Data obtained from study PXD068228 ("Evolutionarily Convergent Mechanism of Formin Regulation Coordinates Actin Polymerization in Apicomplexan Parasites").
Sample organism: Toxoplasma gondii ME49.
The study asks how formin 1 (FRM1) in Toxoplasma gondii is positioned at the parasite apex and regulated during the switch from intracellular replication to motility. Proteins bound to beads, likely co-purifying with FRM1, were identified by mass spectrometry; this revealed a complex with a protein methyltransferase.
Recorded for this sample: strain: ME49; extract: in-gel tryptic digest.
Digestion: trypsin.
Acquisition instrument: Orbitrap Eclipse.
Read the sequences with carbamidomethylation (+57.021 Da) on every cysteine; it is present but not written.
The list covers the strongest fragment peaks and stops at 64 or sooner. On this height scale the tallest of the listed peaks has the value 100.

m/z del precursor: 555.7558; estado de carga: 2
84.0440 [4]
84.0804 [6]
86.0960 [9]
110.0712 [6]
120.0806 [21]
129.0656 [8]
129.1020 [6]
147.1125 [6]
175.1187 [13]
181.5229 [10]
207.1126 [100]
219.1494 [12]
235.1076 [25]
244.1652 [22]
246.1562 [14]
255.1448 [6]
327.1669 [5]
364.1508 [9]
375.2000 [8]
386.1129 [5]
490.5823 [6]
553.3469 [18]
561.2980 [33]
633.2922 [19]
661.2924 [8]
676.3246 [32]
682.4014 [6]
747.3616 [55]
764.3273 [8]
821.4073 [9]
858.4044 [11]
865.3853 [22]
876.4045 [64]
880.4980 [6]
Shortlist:
#1 SFEADSVEAR [very strong, 99%]
PTMs: none | Precursor mass error: -1.7 ppm | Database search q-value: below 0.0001 | From protein: Uncharacterized protein (TGME49_234250, S8ETW5) | Measured neutral mass: 1109.497 Da | Stretches of unproven order: S1-F2, S6-V7
Identified fragments: 84.0440 imm. E-H2O | 120.0806 imm. F | 175.1187 y(1) | 207.1126 a(2) | 235.1076 b(2) | 246.1562 y(2) | 364.1508 b(3) | 375.2000 y(3) | 561.2980 y(5) | 676.3246 y(6) | 747.3616 y(7) | 876.4045 y(8)